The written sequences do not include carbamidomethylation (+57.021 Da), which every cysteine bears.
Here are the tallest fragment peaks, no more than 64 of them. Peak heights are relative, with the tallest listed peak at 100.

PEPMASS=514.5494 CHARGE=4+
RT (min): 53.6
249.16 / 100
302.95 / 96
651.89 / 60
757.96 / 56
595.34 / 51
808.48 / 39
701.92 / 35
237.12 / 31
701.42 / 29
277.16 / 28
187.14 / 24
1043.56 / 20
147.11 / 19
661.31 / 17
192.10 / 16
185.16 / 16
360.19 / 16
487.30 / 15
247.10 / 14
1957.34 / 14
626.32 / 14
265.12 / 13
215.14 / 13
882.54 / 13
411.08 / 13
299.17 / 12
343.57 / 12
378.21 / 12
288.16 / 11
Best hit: YLYTLVITDKEKAEKLK - almost certain, 99%
Share of listed intensity explained: 63%
Bonds covered: 8 of 16
Protein match: Large ribosomal subunit protein eL38 (RPL38, P63173)
Species: Homo sapiens
Observed mass: 2054.168 Da
Labelled peaks:
- 249.16: a2
- 651.89: y11^2+
- 757.96: y13^2+
- 595.34: y10^2+
- 808.48: y14^2+
- 237.12: int YT-28
- 701.42: y12^2+
- 277.16: b2
- 187.14: int TL-28
- 147.11: y1
- 360.19: int LYT-18
- 487.30: y8^2+
- 265.12: int YT
- 215.14: int TL
- 378.21: int LYT

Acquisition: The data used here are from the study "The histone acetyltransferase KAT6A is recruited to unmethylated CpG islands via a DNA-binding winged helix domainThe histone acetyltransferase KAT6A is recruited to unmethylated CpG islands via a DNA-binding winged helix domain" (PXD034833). Sample origin: Homo sapiens. The sample: strain: HEK293; material: cells; extract: FLAG immunoprecipitation. Enzyme used for proteolysis: trypsin. The fragmentation method was HCD, and the measurements were made on Q Exactive HF.